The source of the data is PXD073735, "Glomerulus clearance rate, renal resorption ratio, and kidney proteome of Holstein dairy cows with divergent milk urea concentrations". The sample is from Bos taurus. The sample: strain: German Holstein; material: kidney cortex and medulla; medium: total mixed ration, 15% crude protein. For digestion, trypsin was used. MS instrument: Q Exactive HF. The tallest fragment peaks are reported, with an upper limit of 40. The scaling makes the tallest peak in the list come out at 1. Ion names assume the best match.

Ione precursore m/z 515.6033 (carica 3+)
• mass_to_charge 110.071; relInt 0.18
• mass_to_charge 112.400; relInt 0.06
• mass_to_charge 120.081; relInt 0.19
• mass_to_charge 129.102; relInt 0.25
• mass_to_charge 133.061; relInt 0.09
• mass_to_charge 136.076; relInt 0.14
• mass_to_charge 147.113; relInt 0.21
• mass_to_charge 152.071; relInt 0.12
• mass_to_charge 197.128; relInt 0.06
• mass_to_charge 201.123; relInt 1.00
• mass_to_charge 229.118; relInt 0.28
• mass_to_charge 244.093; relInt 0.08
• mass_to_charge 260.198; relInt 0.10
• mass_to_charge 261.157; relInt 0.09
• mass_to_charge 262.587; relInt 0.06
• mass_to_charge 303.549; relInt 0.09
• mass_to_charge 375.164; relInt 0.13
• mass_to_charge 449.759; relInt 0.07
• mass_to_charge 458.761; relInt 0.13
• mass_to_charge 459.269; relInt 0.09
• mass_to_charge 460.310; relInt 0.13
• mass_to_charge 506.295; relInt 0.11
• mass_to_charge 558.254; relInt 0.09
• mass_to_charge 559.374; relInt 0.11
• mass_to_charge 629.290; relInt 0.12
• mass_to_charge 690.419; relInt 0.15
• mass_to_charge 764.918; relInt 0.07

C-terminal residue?
Residue: lysine (K).

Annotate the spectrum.
147.11 (y1) | 260.20 (y2) | 460.31 (y4) | 559.37 (y5) | 690.42 (y6) | 458.76 (y8(2+)) | 244.09 (b2) | 558.25 (b5) | 629.29 (b6) | 129.10 (y1-18) | 449.76 (y8-18(2+))

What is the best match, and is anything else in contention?
DQDKAAPEMVSLLK (very strong)

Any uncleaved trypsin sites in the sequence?
1: after K4.

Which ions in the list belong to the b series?
b2, b5 and b6.